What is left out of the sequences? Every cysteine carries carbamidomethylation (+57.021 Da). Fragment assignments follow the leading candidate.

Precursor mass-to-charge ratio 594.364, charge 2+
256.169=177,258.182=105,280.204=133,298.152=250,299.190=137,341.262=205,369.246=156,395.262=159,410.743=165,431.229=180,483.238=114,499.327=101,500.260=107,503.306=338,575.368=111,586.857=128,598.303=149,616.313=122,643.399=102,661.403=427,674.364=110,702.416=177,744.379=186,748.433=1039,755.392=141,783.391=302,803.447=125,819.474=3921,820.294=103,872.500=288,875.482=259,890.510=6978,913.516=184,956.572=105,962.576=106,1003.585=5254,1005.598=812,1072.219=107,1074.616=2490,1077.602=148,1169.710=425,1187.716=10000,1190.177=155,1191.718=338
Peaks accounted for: {"y_5": 661.40, "y_6 +S": 748.43, "y_7 +A": 819.47, "y_8 +A": 890.51, "y_9 +I": 1003.59, "y_10 +A": 1074.62, "b_4": 369.25, "b_9": 913.52, "y_2-NH3": 258.18, "y_5-H2O": 643.40, "y_8-H2O": 872.50, "b_3-H2O": 280.20, "prec": 1187.72}
Proposed peptide: LAIAASSLWKK, near certain
Modifications: none | Chemical formula: C56H94N14O14 | Intensity explained: 84% | Bonds covered: 7 of 10 | Protein's organism: Escherichia coli | Precursor neutral mass: 1186.713 Da | Residues the ladder does not order: S7-W9

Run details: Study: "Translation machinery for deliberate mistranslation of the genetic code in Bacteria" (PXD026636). The sample was obtained from Escherichia coli. Sample conditions: material: affinity-purified GFP-mCherry reporter protein; extract: trypsin and chymotrypsin digest. The enzyme used for digestion was trypsin. The peptides were measured on timsTOF Pro.